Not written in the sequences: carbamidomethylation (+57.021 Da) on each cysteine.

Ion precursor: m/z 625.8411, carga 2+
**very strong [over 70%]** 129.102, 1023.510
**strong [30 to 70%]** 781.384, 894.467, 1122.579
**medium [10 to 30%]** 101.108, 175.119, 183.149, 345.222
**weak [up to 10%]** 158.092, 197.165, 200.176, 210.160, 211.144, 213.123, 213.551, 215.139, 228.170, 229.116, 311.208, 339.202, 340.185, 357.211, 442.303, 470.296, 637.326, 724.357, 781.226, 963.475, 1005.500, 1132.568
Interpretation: KVEIGSYEGIR
ID confidence: favoured
Also possible: KVEIGSYEGLR (outside chance)
The sequence fits with Ile and with Leu.
Neutral mass: 1249.668 Da
Fragment assignments (top candidate): [(1023.510, "y9"), (781.384, "y7"), (894.467, "y8"), (1122.579, "y10"), (345.222, "y3"), (101.108, "a1"), (175.119, "y1"), (724.357, "y6"), (228.170, "b2"), (357.211, "b3"), (1005.500, "y9-18"), (339.202, "b3-18"), (211.144, "b2-17"), (637.326, "y5"), (340.185, "b3-17"), (229.116, "internal VE"), (442.303, "a4"), (470.296, "b4"), (200.176, "a2"), (210.160, "b2-18"), (963.475, "b9"), (158.092, "y1-17")]

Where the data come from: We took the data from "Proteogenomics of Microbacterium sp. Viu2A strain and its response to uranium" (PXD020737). The origin of the sample is Microbacterium sp. Proteins separated briefly by SDS-PAGE, excised as polyacrylamide bands, trypsin-digested; peptides analysed by nanoLC-MS/MS on a Q Exactive HF with a 180-min gradient. Conditions of this sample: strain: Viu2A. Peptides were produced with trypsin as the protease. Instrument of acquisition: Q Exactive HF.